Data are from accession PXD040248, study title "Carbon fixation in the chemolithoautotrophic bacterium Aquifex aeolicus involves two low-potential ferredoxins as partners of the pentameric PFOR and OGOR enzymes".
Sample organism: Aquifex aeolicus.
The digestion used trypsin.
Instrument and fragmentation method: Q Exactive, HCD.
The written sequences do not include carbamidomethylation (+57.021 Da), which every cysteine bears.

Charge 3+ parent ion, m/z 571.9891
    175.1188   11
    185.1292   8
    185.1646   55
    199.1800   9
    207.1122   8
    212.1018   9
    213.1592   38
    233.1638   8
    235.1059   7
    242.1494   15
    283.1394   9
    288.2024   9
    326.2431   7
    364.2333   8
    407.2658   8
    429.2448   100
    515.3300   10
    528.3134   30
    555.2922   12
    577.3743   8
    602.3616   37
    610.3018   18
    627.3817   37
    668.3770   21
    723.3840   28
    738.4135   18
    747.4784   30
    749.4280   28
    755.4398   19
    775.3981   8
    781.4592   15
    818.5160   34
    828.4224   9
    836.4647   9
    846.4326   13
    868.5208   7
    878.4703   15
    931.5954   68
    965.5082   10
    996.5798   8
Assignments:
* 242.1494 = b3
* 283.1394 = internal PNA
* 429.2448 = y4
* 528.3134 = y5
* 627.3817 = y6
* 738.4135 = y7-NH3
* 755.4398 = y7
* 775.3981 = b8
* 828.4224 = b9-H2O
* 846.4326 = b9
* 868.5208 = y8
* 996.5798 = y10
Putative peptide: AGLSFLEGALQVVPNAK (confidence 99%)
Elemental formula: C78H128N20O23
Calculated monoisotopic mass: 1712.9461 Da
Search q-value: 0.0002
Species: Aquifex aeolicus
Stretches of unproven order: A1-L3, S4-E7, P14-K17
Probably co-isolated: IIHMDLLEFSNIIR/3 at m/z 571.98, with y1 175.1188, y2 288.2024, b3 364.2333, y4 515.3300, y5 602.3616, b5 610.3018, b6 723.3840, y6 749.4280, b7 836.4647, y7 878.4703, b8 965.5082